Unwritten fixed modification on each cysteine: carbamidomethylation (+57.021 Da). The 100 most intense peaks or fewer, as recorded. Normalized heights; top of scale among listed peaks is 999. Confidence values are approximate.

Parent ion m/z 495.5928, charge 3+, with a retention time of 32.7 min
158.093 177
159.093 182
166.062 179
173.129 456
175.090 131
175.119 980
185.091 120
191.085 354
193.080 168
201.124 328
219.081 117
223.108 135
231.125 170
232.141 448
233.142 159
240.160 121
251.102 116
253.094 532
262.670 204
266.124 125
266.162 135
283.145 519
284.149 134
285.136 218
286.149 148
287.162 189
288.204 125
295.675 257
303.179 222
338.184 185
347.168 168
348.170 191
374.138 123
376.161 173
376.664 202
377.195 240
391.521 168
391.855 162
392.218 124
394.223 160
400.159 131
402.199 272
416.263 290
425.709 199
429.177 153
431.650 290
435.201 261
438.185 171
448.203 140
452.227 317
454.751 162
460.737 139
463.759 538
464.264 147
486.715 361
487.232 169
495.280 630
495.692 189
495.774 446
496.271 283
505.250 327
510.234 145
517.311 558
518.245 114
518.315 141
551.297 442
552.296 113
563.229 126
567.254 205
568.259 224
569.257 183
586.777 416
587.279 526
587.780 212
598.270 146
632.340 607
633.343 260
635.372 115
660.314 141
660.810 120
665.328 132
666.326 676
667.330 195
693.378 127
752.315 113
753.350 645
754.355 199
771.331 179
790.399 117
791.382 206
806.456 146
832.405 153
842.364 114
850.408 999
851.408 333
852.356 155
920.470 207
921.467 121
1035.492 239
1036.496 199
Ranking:
1. KHQLQPSDVNYR (0.99)
PTMs: none
Mass error: +2.3 ppm
Intensity explained: 26%
Bond coverage: 9 of 11
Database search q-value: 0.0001
Protein match: S-methyl-5'-thioadenosine phosphorylase (733102, Q1HQ82)
Observed mass: 1483.757 Da
Residues the ladder does not order: K1-H2, L4-Q5
Fragment matches: 158.093 y_1-NH3; 175.119 y_1; 266.162 b_2; 338.184 y_2; 377.195 b_3-NH3; 394.223 b_3; 425.709 y_7²⁺; 435.201 y_3-NH3; 452.227 y_3; 551.297 y_4; 552.296 y_4 isotope; 635.372 b_5; 666.326 y_5; 667.330 y_5 isotope; 753.350 y_6; 754.355 y_6 isotope; 832.405 y_7-H2O; 850.408 y_7; 851.408 y_7 isotope
Another precursor seems to contribute: YFHDCKDTLQR, charge 3, m/z 494.90; its peaks: 303.179 y_2; 416.263 y_3; 448.203 b_3; 517.311 y_4; 563.229 b_4; 632.340 y_5; 920.470 y_7; 1035.492 y_8

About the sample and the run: Organism: Bombyx mori. Experimental condition: material: whole animal; time: pupa, day 3 post-pupation; stage: pupa. Proteolytic enzyme: trypsin. Mass spectrometer Orbitrap Exploris 480, fragmentation HCD.